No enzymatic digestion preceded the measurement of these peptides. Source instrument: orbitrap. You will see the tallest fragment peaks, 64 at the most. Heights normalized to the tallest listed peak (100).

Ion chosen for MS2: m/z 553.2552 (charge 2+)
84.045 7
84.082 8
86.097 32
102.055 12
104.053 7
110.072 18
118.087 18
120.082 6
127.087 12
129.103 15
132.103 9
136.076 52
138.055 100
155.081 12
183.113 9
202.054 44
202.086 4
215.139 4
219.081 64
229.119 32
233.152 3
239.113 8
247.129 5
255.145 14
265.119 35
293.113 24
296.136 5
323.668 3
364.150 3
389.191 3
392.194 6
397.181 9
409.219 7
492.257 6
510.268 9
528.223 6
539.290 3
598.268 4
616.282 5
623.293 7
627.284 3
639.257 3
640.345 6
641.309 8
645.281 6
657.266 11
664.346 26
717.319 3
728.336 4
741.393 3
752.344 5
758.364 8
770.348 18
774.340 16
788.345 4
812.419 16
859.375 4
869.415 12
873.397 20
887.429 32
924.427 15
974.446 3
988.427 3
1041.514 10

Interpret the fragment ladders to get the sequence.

The 2+ precursor at m/z 553.2552 corresponds to a neutral mass of 1104.496 Da.

Take water plus a proton (19.018) as the start and read the y series from the C-terminus:
y1 118.087: +99.069 = V
y2 247.129: +129.042 = E
y ion 616.282: +369.153 = an unassigned stretch
y ion 717.319: +101.037 = T
y ion 774.340: +57.021 = G
y ion 887.429: +113.089 = L/I
Difference between MH+ and the last y ion: 218.07 = a gap consistent with A + M(+15.99), or M + S

b fragments, read from the N-terminus, starting with one proton (1.007):
b2 219.081: +218.074 = a gap consistent with A + M(+15.99), or M + S
b4 389.191: +170.110 = a gap consistent with A + V, or G + L/I
b6 627.284: +238.093 = a gap consistent with H + T
b7 728.336: +101.052 = T
b8 859.375: +131.039 = M
b9 988.427: +129.052 = E
Difference between MH+ less water and the last b ion: 99.07 = V

Between the cleavages of b 627.284 and y 616.282, by the precursor mass: 137.06 = H

What the steps support is [218.074 Da]LGTHTMEV; they leave the rest open. L = Leu or Ile.

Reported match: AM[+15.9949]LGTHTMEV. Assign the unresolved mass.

AM[+15.9949] weighs 218.073, for the gap of 218.074.
Peptide mass: 1104.494 Da (calculated).

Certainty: 99%
Explained peaks:
- 84.045: E-18 immonium
- 86.097: L/I immonium
- 102.055: E immonium
- 104.053: M immonium
- 110.072: H immonium
- 118.087: y1
- 155.081: b2-64
- 219.081: b2
- 229.119: y2-18
- 247.129: y2
- 296.136: int. GTH
- 389.191: b4
- 397.181: int. GTHT
- 409.219: int. LGTH
- 598.268: y5-18
- 616.282: y5
- 627.284: b6
- 664.346: b7-64
- 717.319: y6
- 728.336: b7
- 774.340: y7
- 859.375: b8
- 869.415: y8-18
- 887.429: y8
- 924.427: b9-64
- 988.427: b9